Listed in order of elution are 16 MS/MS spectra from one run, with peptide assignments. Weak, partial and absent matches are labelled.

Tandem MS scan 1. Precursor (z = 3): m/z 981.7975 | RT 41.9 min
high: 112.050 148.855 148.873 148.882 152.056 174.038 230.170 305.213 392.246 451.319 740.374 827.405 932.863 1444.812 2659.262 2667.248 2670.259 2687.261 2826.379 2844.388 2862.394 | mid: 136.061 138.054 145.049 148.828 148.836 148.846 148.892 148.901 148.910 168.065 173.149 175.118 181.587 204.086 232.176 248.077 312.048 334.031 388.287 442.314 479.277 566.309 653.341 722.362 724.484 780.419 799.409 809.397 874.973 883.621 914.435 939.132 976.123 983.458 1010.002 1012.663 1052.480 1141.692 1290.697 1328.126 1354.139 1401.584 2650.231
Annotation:
- y1 +K[+304.2071], 451.319
- y2 +K[+304.2071], 883.621
- y2(2+), 442.314
- y3 +E, 1012.663
- y7, 1444.812
- y8(2+) +D, 780.419
- b1 +[+304.2071]-S, 392.246
- b2 +S, 479.277
- b3 +S, 566.309
- b4 +S, 653.341
- b5 +S, 740.374
- b6 +S, 827.405
- b7 +S, 914.435
- y13-98(2+), 1010.002
- b5-18, 722.362
- b6-18, 809.397
- b8-98, 983.458
- b12-98, 1401.584
- a6, 799.409
- prec-17(3+), 976.123
- tag ion, 305.213
Plausible peptides: {"[+304.2071]-SSSSSSSS[+79.9663]SSEDSSEEEK[+304.2071]K[+304.2071]": "45%", "[+304.2071]-SSSSSSSSSS[+79.9663]EDSSEEEK[+304.2071]K[+304.2071]": "25%", "[+304.2071]-SSSSSSSSS[+79.9663]SEDSSEEEK[+304.2071]K[+304.2071]": "25%"}
Same sequence; the site is what is uncertain.

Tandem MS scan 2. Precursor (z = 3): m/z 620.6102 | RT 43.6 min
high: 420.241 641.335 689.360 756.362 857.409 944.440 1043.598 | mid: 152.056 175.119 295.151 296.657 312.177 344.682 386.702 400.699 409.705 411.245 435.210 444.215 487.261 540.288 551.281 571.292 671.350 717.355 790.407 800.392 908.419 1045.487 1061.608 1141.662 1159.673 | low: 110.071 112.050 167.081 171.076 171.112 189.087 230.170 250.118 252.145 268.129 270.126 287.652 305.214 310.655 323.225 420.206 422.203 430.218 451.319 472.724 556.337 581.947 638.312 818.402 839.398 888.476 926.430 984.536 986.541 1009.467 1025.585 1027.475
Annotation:
- y1 +R, 175.119
- y2 +H, 312.177
- y3 +V, 411.245
- y4 +E, 540.288
- y5 +T, 641.335
- y6 +D, 756.362
- y7 +T, 857.409
- y8 +S, 944.440
- y8(2+), 472.724
- y9 +T, 1045.487
- b1 +[+304.2071]-D, 420.241
- b2 +M, 551.281
- y2-17, 295.151
- y7-18, 839.398
- y7-18(2+), 420.206
- y8-18, 926.430
- y9-18, 1027.475
- b4-98, 717.355
- b5-98, 818.402
- int(TS-18), 171.076
- int(TS), 189.087
- Imm-H, 110.071
- tag ion, 305.214
Plausible peptides: {"[+304.2071]-DMS[+79.9663]PTSTDTEVHR": "90%", "[+304.2071]-DMSPT[+79.9663]STDTEVHR": "5%"}
Same sequence; the site is what is uncertain.

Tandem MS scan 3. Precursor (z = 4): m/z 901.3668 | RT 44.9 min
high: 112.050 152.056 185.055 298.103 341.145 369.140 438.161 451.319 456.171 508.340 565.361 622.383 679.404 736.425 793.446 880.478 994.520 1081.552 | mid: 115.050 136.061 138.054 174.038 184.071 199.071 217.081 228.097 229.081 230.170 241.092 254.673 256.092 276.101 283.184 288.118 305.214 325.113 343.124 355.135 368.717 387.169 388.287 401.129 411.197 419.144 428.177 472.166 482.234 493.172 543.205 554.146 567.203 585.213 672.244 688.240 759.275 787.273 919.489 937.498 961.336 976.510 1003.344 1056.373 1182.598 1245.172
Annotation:
- y1 +K[+304.2071], 451.319
- y2 +G, 508.340
- y2(2+), 254.673
- y3 +G, 565.361
- y3(2+), 283.184
- y4 +G, 622.383
- y5 +G, 679.404
- y6 +G, 736.425
- y6(2+), 368.717
- y7 +G, 793.446
- y8 +S, 880.478
- y9 +G, 937.498
- y10 +G, 994.520
- y11 +S, 1081.552
- y12 +T, 1182.598
- b2 +[+42.0106]-AD, 229.081
- b5 +S[+79.9663]AS, 554.146
- y9-18, 919.489
- y10-18, 976.510
- b3-98, 298.103
- b4-98, 369.140
- b5-98, 456.171
- b6-98, 585.213
- b7-98, 672.244
- b8-98, 787.273
- b10-98, 1003.344
- int(GG), 115.050
- int(SE-18), 199.071
- int(SE), 217.081
- int(M[+15.9949]Q), 276.101
- int(ASE), 288.118
- int(PAAM[+15.9949]), 387.169
- tag ion, 305.214
Plausible peptides: {"[+42.0106]-ADS[+79.9663]ASESDTDAAGGGPAAM[+15.9949]QSSC[+57.0215]SATSGGSGGGGGGK[+304.2071]": "95%"}

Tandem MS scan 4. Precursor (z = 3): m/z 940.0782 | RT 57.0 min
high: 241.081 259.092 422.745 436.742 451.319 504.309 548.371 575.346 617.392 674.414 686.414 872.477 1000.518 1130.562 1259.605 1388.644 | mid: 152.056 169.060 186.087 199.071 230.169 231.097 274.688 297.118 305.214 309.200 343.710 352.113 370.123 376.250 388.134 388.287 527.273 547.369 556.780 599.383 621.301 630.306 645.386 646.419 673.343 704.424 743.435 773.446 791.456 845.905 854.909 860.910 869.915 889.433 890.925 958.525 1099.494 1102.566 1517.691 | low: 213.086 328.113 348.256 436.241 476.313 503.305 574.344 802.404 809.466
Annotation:
- y1 +K[+304.2071], 451.319
- y2 +P, 548.371
- y2(2+), 274.688
- y4 +SS[+79.9663], 802.404
- y5 +S, 889.433
- b1 +[+304.2071]-A, 376.250
- b2 +Q, 504.309
- b3 +A, 575.346
- b4 +V, 674.414
- b7 +S[+79.9663]EE, 1099.494
- y3-98, 617.392
- y3-98(2+), 309.200
- y4-98, 704.424
- y5-98, 791.456
- b5-98, 743.435
- b6-98, 872.477
- b8-98, 1130.562
- b9-98, 1259.605
- b10-98, 1388.644
- b11-98, 1517.691
- a1, 348.256
- a2, 476.313
- a4, 646.419
- int(GQ), 186.087
- int(EE-28), 231.097
- int(EE-18), 241.081
- int(EE), 259.092
- int(EEE-18), 370.123
- int(EEE), 388.134
- tag ion, 305.214
Plausible peptides: {"[+304.2071]-AQAVS[+79.9663]EEEEEEEGQSSS[+79.9663]PK[+304.2071]": "99%"}

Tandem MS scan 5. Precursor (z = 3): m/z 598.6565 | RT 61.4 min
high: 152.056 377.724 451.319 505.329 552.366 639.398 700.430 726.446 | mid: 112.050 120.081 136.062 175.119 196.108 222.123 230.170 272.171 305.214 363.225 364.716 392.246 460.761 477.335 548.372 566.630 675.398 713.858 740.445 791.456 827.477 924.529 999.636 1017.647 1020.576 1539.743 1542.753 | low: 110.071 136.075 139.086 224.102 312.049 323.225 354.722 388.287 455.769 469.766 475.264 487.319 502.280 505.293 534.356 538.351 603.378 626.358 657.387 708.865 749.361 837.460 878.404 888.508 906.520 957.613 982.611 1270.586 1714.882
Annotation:
- y1 +K[+304.2071], 451.319
- y2 +T, 552.366
- y3 +S, 639.398
- y4 +T, 740.445
- y5 +S, 827.477
- y6 +P, 924.529
- b1 +[+304.2071]-S, 392.246
- b2 +I, 505.329
- y2-18, 534.356
- y6-18, 906.520
- b2-18, 487.319
- b4-98, 675.398
- a2, 477.335
- tag ion, 305.214
Plausible peptides: {"[+304.2071]-SITS[+79.9663]PPSTSTK[+304.2071]": "95%"}

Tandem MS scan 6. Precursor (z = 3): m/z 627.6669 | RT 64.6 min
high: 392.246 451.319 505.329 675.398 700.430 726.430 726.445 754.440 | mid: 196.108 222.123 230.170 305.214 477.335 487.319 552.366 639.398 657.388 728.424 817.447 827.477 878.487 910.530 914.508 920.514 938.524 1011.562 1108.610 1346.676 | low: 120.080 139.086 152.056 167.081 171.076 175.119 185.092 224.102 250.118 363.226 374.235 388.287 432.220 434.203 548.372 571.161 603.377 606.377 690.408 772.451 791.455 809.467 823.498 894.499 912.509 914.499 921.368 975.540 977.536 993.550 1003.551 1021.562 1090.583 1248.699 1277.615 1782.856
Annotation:
- y1 +K[+304.2071], 451.319
- y2 +T, 552.366
- y3 +S, 639.398
- y4 +S, 726.430
- y5 +T, 827.477
- y6 +S, 914.508
- y7 +P, 1011.562
- y8 +P, 1108.610
- b1 +[+304.2071]-S, 392.246
- b2 +I, 505.329
- b3 +T, 606.377
- y5-18, 809.467
- y7-18, 993.550
- b2-18, 487.319
- b4-98, 675.398
- b5-98, 772.451
- a2, 477.335
- tag ion, 305.214
Plausible peptides: {"[+304.2071]-SITS[+79.9663]PPSTSSTK[+304.2071]": "99%"}

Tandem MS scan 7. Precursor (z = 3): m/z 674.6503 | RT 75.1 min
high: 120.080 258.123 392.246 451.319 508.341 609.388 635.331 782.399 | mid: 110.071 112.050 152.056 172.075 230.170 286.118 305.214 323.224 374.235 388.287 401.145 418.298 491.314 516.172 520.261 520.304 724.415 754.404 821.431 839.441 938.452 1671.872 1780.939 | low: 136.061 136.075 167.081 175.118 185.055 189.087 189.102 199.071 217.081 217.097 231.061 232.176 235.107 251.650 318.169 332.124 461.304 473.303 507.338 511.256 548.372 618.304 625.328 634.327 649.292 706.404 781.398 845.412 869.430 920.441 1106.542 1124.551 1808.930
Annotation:
- y1 +K[+304.2071], 451.319
- y2 +G, 508.341
- y3 +T, 609.388
- y4 +D, 724.415
- y5 +D, 839.441
- b1 +[+304.2071]-S, 392.246
- b2 +Q, 520.304
- b3 +D, 635.331
- b4 +F, 782.399
- b5 +S, 869.430
- y2-17, 491.314
- y4-18, 706.404
- y5-18, 821.431
- b3-17, 618.304
- b6-98, 938.452
- a4, 754.404
- int(DT-28), 189.087
- int(DT-18), 199.071
- int(DT), 217.081
- int(FS-18), 217.097
- int(DD), 231.061
- int(FS), 235.107
- Imm-F, 120.080
- tag ion, 305.214
Plausible peptides: {"[+304.2071]-SQDFSS[+79.9663]FDDTGK[+304.2071]": "98%"}

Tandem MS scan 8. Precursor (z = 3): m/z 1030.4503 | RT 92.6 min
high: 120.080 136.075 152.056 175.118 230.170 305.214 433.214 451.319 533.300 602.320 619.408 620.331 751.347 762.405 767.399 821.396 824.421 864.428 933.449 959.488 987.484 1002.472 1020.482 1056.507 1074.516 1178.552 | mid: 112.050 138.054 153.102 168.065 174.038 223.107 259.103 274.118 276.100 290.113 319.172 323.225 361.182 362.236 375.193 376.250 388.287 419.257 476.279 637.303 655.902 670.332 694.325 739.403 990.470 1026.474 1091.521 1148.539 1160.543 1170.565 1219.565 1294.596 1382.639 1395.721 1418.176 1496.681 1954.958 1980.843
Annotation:
- y1 +R, 175.118
- y3 +GS, 319.172
- y5 +GG, 433.214
- y7 +GF, 637.303
- y8 +G, 694.325
- y9 +G, 751.347
- y10 +L, 864.428
- b1 +[+304.2071]-G, 362.236
- b2 +G, 419.257
- b3 +G, 476.279
- b4 +G, 533.300
- b5 +S, 620.331
- b6 +F, 767.399
- b7 +G, 824.421
- b8 +Y, 987.484
- b9 +S, 1074.516
- b11 +YG, 1294.596
- y11-98, 933.449
- y12-98, 1020.482
- y13-98, 1091.521
- y14-98, 1178.552
- y16-98, 1382.639
- y18-98, 1496.681
- b5-18, 602.320
- b9-18, 1056.507
- b10-18, 1219.565
- a6, 739.403
- a8, 959.488
- int(GGGS), 259.103
- Imm-F, 120.080
- Imm-Y, 136.075
- tag ion, 305.214
Plausible peptides: {"[+304.2071]-GGGGSFGYSYGGGSGGGFSASS[+79.9663]LGGGFGGGSR": "95%"}

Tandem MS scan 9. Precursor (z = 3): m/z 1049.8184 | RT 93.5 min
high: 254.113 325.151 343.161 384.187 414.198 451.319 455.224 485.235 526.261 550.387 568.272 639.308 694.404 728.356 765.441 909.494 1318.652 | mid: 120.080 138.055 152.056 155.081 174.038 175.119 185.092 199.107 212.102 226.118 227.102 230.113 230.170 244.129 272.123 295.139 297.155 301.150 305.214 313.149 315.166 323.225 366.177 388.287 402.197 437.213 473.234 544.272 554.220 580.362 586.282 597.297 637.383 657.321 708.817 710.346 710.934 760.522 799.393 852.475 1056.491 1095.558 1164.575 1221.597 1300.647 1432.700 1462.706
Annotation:
- y1 +K[+304.2071], 451.319
- y2 +E, 580.362
- y3 +G, 637.383
- y4 +G, 694.404
- y5 +A, 765.441
- y6 +S, 852.475
- y7 +G, 909.494
- y9 +GE, 1095.558
- y12(2+) +PGS[+79.9663], 708.817
- b2 +[+42.0106]-AA, 185.092
- b3 +S, 272.123
- b4 +A, 343.161
- b5 +A, 414.198
- b6 +A, 485.235
- b7 +T, 586.282
- b8 +A, 657.321
- b9 +A, 728.356
- b10 +A, 799.393
- y10-98, 1164.575
- y11-98, 1221.597
- y12-98, 1318.652
- y14-98, 1462.706
- b3-18, 254.113
- b4-18, 325.151
- b7-18, 568.272
- b8-18, 639.308
- b9-18, 710.346
- a3, 244.129
- a4, 315.166
- int(PG), 155.081
- int(ASA-18), 212.102
- int(ASA), 230.113
- int(ASAA), 301.150
- tag ion, 305.214
Plausible peptides: {"[+42.0106]-AASAAATAAASAATAASAASGSPGS[+79.9663]GEGSAGGEK[+304.2071]": "99%"}

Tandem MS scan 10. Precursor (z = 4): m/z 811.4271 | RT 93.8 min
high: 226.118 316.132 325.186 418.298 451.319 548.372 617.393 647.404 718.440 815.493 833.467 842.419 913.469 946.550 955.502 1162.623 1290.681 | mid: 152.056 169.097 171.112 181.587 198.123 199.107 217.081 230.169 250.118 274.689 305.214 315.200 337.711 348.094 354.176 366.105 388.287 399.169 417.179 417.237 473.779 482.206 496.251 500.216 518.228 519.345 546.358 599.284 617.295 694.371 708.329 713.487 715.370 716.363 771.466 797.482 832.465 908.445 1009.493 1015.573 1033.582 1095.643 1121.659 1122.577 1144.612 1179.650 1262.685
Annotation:
- y1 +K[+304.2071], 451.319
- y2 +P, 548.372
- y2(2+), 274.689
- y3 +S[+79.9663], 715.370
- y5 +PT, 913.469
- b1 +[+304.2071]-L, 418.298
- b2 +T, 519.345
- b3 +Q, 647.404
- b4 +A, 718.440
- b5 +D, 833.467
- b6 +I, 946.550
- b7 +S, 1033.582
- b8 +E, 1162.623
- b9 +Q, 1290.681
- y3-98, 617.393
- y5-98, 815.493
- y7-18, 1122.577
- b7-18, 1015.573
- b8-18, 1144.612
- a9, 1262.685
- int(PA), 169.097
- int(PT-28), 171.112
- int(QP-28), 198.123
- int(PT), 199.107
- int(SE), 217.081
- int(QP), 226.118
- int(PAM[+15.9949]), 316.132
- int(VPQ), 325.186
- int(PTS[+79.9663]-18), 348.094
- int(PTS[+79.9663]), 366.105
- int(PAM[+15.9949]T), 417.179
- int(PAM[+15.9949]TT), 518.228
- int(PAM[+15.9949]TTV), 617.295
- tag ion, 305.214
Plausible peptides: {"[+304.2071]-LTQADISEQPAM[+15.9949]TTVVPQVPTS[+79.9663]PK[+304.2071]": "99%"}

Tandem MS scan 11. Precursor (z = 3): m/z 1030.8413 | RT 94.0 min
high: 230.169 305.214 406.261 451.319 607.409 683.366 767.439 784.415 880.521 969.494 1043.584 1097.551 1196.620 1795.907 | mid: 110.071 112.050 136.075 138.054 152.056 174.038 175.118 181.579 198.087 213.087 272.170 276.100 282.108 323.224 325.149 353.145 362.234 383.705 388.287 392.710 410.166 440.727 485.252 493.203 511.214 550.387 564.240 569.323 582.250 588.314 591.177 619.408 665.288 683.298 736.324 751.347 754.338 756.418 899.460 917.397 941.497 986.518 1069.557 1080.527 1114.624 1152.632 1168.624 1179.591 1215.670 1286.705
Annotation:
- y1 +K[+304.2071], 451.319
- y2 +V, 550.387
- y3 +G, 607.409
- y4 +C[+57.0215], 767.439
- y5 +L, 880.521
- y6 +Y, 1043.584
- y7 +A, 1114.624
- y8 +T, 1215.670
- y9 +A, 1286.705
- b1 +[+304.2071]-T, 406.261
- b2 +Y, 569.323
- b3 +N, 683.366
- b4 +T, 784.415
- b6 +NA, 969.494
- b7 +Q, 1097.551
- b8 +V, 1196.620
- b7-17, 1080.527
- b8-17, 1179.591
- a4, 756.418
- a6, 941.497
- a7, 1069.557
- a8, 1168.624
- int(PD), 213.087
- int(YNTN), 493.203
- Imm-Y, 136.075
- tag ion, 305.214
Plausible peptides: {"[+304.2071]-TYNTNAQVPDS[+79.9663]AGTATAYLC[+57.0215]GVK[+304.2071]": "80%", "[+304.2071]-TYNTNAQVPDSAGT[+79.9663]ATAYLC[+57.0215]GVK[+304.2071]": "15%"}
Same sequence; the site is what is uncertain.

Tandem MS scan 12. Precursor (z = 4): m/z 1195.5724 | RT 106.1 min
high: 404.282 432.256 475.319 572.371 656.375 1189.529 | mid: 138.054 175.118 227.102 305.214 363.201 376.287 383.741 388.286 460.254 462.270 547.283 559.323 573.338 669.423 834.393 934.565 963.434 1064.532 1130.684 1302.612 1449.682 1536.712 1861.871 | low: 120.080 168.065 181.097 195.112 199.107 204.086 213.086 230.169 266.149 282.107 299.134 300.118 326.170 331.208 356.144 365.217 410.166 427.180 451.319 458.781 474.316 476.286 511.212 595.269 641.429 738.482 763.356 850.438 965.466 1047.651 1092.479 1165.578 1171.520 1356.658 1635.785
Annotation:
- y1 +R, 175.118
- y3 +GV, 331.208
- y4 +T, 432.256
- y5 +D, 547.283
- y7 +SE, 763.356
- y8 +A, 834.393
- y9 +E, 963.434
- y10 +E, 1092.479
- y11 +P, 1189.529
- y11(2+), 595.269
- y12 +L, 1302.612
- y13 +F, 1449.682
- y14 +S, 1536.712
- y15 +V, 1635.785
- y17 +PE, 1861.871
- b1 +[+304.2071]-V, 404.282
- b2 +A, 475.319
- b3 +P, 572.371
- b4 +P, 669.423
- b7 +PPA, 934.565
- b8 +L, 1047.651
- y11-18, 1171.520
- b9-98, 1130.684
- a1, 376.287
- a4, 641.429
- int(PP), 195.112
- int(PE-28), 199.107
- int(PD), 213.086
- int(PE), 227.102
- int(APP), 266.149
- int(PDS-18), 282.107
- int(PDS), 300.118
- int(PEV), 326.170
- int(PEE), 356.144
- int(APPP), 363.201
- int(PEEA), 427.180
- int(PPPPA), 460.254
- int(PPPAL), 476.286
- int(PPPPAL), 573.338
- Imm-F, 120.080
- tag ion, 305.214
Plausible peptides: {"[+304.2071]-VAPPPPALT[+79.9663]PDSQTVDSSC[+57.0215]K[+304.2071]T[+79.9663]PEVSFLPEEASEDTGVR": "30%", "[+304.2071]-VAPPPPALT[+79.9663]PDSQTVDS[+79.9663]SC[+57.0215]K[+304.2071]TPEVSFLPEEASEDTGVR": "10%", "[+304.2071]-VAPPPPALT[+79.9663]PDSQTVDSS[+79.9663]C[+57.0215]K[+304.2071]TPEVSFLPEEASEDTGVR": "10%", "[+304.2071]-VAPPPPALT[+79.9663]PDS[+79.9663]QTVDSSC[+57.0215]K[+304.2071]TPEVSFLPEEASEDTGVR": "10%"}
Same sequence; the site is what is uncertain.

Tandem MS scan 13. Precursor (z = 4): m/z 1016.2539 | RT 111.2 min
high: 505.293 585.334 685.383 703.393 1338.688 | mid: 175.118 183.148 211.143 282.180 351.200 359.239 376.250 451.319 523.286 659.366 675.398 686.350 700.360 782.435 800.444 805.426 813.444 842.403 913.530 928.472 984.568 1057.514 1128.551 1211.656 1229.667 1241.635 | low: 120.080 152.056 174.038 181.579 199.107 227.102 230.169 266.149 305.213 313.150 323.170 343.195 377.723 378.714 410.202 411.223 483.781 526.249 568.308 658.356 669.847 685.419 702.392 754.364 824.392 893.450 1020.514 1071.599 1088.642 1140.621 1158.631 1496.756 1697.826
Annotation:
- y1 +R, 175.118
- y3 +LA, 359.239
- y5 +PE, 585.334
- y6 +D, 700.360
- y7 +I, 813.444
- y8 +D, 928.472
- y9 +E, 1057.514
- y10 +A, 1128.551
- y11 +L, 1241.635
- y12 +P, 1338.688
- y12(2+), 669.847
- y14 +SA, 1496.756
- y16 +NS, 1697.826
- b1 +[+304.2071]-A, 376.250
- b2 +E, 505.293
- b4 +PT, 703.393
- b5 +P, 800.444
- b6 +L, 913.530
- b7 +A, 984.568
- b8 +S, 1071.599
- b9 +S, 1158.631
- b10 +A, 1229.667
- y5-17, 568.308
- b4-18, 685.383
- b5-18, 782.435
- b9-18, 1140.621
- b10-18, 1211.656
- a4, 675.398
- int(PL-28), 183.148
- int(PT), 199.107
- int(PL), 211.143
- int(EP), 227.102
- int(APP), 266.149
- int(PLA), 282.180
- int(PAGS), 313.150
- int(PPAG), 323.170
- int(PPAGS), 410.202
- int(PLAE), 411.223
- int(PPAGSL), 523.286
- int(PLAED), 526.249
- tag ion, 305.213
Plausible peptides: {"[+304.2071]-AEPTPLASSAPPAGSLYSS[+79.9663]PVNSSAPLAEDIDPELAR": "60%", "[+304.2071]-AEPTPLASSAPPAGS[+79.9663]LYSSPVNSSAPLAEDIDPELAR": "15%", "[+304.2071]-AEPTPLASSAPPAGSLYS[+79.9663]SPVNSSAPLAEDIDPELAR": "15%"}
Same sequence; the site is what is uncertain.

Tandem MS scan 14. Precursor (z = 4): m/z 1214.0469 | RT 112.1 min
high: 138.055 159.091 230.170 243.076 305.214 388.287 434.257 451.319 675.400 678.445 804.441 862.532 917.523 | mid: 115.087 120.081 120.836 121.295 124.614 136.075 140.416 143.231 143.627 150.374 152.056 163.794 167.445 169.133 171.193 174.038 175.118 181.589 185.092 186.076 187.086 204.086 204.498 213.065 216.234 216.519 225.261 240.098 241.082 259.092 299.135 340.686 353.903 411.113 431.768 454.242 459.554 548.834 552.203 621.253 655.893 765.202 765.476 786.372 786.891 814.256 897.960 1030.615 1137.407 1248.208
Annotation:
- y1 +K[+304.2071], 451.319
- y3 +NI, 678.445
- y4 +S, 765.476
- y5 +P, 862.532
- y5(2+), 431.768
- b1 +[+304.2071]-E, 434.257
- b3 +LQ, 675.400
- b4 +E, 804.441
- b5 +L, 917.523
- b6 +L, 1030.615
- int(PSN), 299.135
- Imm-W, 159.091
- tag ion, 305.214
Plausible peptides: {"[+304.2071]-ELQELLIDGREEEEEEEEC[+57.0215]EDSDDDGGGWIT[+79.9663]PSNIK[+304.2071]": "65%", "[+304.2071]-ELQELLIDGREEEEEEEEC[+57.0215]EDS[+79.9663]DDDGGGWITPSNIK[+304.2071]": "25%"}
Same sequence; the site is what is uncertain.

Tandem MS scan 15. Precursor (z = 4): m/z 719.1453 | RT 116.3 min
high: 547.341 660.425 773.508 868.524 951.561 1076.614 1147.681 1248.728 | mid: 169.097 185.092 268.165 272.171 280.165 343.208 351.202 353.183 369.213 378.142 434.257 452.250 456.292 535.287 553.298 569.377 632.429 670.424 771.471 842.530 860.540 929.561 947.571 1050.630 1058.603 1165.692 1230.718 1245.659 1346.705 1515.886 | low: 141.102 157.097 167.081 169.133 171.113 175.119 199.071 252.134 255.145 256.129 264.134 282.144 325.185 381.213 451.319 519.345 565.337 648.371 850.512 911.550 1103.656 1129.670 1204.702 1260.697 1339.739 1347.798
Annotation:
- y1 +R, 175.119
- y2 +P, 272.171
- y3 +A, 343.208
- y4 +I, 456.292
- y5 +L, 569.377
- y6 +T, 670.424
- y7 +T, 771.471
- y8 +P, 868.524
- y11 +PVT[+79.9663], 1245.659
- y12 +T, 1346.705
- b1 +[+304.2071]-E, 434.257
- b2 +L, 547.341
- b3 +I, 660.425
- b4 +L, 773.508
- b5 +S, 860.540
- b6 +S, 947.571
- b7 +E, 1076.614
- b9 +PS, 1260.697
- y2-17, 255.145
- y8-18, 850.512
- y9-98, 951.561
- y10-98, 1050.630
- y11-98, 1147.681
- y12-98, 1248.728
- y13-98, 1347.798
- y15-98, 1515.886
- b5-18, 842.530
- b6-18, 929.561
- b7-18, 1058.603
- b10-18, 1339.739
- a2, 519.345
- a3, 632.429
- int(PA-28), 141.102
- int(PS-28), 157.097
- int(PS-18), 167.081
- int(PA), 169.097
- int(AV), 171.113
- int(PS), 185.092
- int(SPA), 256.129
- int(PSP-18), 264.134
- int(PAV), 268.165
- int(PSP), 282.144
- int(PSPA), 353.183
- int(PAVT), 369.213
- int(PVT[+79.9663]), 378.142
- int(PSPAV), 452.250
- int(PSPAVT), 553.298
- int(PAVTPV), 565.337
Plausible peptides: {"[+304.2071]-ELILSSEPSPAVTPVT[+79.9663]PTTLIAPR": "99%"}

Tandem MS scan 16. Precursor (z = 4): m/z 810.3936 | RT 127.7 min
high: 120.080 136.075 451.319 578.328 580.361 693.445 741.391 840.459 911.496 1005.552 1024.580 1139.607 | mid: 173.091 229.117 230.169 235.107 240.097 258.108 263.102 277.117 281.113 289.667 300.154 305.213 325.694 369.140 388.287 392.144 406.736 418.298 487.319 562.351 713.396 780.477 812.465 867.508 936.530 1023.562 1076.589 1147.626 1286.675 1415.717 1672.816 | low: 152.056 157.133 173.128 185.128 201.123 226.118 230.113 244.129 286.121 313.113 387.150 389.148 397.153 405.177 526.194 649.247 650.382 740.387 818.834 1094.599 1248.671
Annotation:
- y1 +K[+304.2071], 451.319
- y2 +E, 580.361
- y3 +L, 693.445
- y4 +S, 780.477
- y5 +S, 867.508
- b1 +[+304.2071]-L, 418.298
- b2 +C[+57.0215], 578.328
- b3 +Y, 741.391
- b4 +V, 840.459
- b5 +A, 911.496
- b6 +L, 1024.580
- b7 +D, 1139.607
- b8 +F, 1286.675
- b9 +E, 1415.717
- b11 +QE, 1672.816
- y2-18, 562.351
- y6-98, 936.530
- y7-98, 1023.562
- y8-98, 1094.599
- a3, 713.396
- a4, 812.465
- int(AL-28), 157.133
- int(AT), 173.091
- int(SL-28), 173.128
- int(AL), 185.128
- int(SL), 201.123
- int(ATA-18), 226.118
- int(LD), 229.117
- int(AAS), 230.113
- int(DF-28), 235.107
- int(EQ-18), 240.097
- int(ATA), 244.129
- int(EQ), 258.108
- int(DF), 263.102
- int(FE), 277.117
- int(ALD), 300.154
- int(EQE-18), 369.140
- int(EQE), 387.150
- int(QEM), 389.148
- int(DFE), 392.144
- int(FEQ), 405.177
- Imm-F, 120.080
- Imm-Y, 136.075
- tag ion, 305.213
Plausible peptides: {"[+304.2071]-LC[+57.0215]YVALDFEQEMATAASS[+79.9663]SSLEK[+304.2071]": "80%", "[+304.2071]-LC[+57.0215]YVALDFEQEMATAAS[+79.9663]SSSLEK[+304.2071]": "15%"}
Same sequence; the site is what is uncertain.

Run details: organism=Mus musculus. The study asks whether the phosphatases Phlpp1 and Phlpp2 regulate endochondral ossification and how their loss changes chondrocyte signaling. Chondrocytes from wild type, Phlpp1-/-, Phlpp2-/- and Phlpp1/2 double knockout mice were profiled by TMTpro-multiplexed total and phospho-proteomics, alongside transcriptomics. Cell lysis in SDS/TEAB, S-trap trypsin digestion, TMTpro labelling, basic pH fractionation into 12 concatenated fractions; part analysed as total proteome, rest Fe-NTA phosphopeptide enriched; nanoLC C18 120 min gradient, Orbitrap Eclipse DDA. Sample details: material: chondrocytes; extract: phosphopeptide enriched (Fe-NTA); fraction: 01. Protein digestion was performed with trypsin.